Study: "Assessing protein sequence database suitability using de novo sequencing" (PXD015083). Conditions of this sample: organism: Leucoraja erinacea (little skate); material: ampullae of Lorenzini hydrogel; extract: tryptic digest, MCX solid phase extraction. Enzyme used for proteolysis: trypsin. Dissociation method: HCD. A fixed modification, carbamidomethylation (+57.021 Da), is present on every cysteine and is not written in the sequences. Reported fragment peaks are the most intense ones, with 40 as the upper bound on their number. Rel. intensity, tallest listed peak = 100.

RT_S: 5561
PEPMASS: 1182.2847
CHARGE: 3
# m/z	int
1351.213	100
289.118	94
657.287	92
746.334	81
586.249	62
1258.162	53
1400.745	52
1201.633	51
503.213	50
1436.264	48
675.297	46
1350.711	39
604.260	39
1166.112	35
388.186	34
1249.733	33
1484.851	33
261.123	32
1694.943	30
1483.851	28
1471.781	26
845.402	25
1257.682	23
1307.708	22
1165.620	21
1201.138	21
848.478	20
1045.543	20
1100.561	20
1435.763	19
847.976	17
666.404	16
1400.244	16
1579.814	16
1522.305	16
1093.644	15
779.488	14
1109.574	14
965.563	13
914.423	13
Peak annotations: 666.404 (y5+); 779.488 (y6+); 1093.644 (y9+); 1249.733 (y11+); 1483.851 (y13+); 1694.943 (y15+); 847.976 (y15++); 1165.620 (y20++); 1201.138 (y21++); 1257.682 (y22++); 1350.711 (y24++); 1400.244 (y25++); 1435.763 (y26++); 289.118 (b2+); 388.186 (b3+); 503.213 (b4+); 604.260 (b5+); 675.297 (b6+); 746.334 (b7+); 845.402 (b8+); 1100.561 (y19-NH3++); 586.249 (b5-H2O+); 657.287 (b6-H2O+); 914.423 (b9-H2O+); 261.123 (a2+); 848.478 (y15++ isotope); 1166.112 (y20++ isotope); 1201.633 (y21++ isotope); 1351.213 (y24++ isotope); 1400.745 (y25++ isotope); 1436.264 (y26++ isotope); 1484.851 (y13+ isotope)
Proposed peptide: [Delta:H(2)C(2)]-FDVDTAAVSVLALQCFSPNPHGVQSVLHQILR, 90%
Precursor mass error: +0.7 ppm
Backbone bonds with an ion: 16 of 31
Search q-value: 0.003
Observed mass: 3543.832 Da
Stretches of unproven order: F1-D2, S9-V10, L13-S17, P18-N19, P20-H21, G22-V23, Q24-V26, H28-R32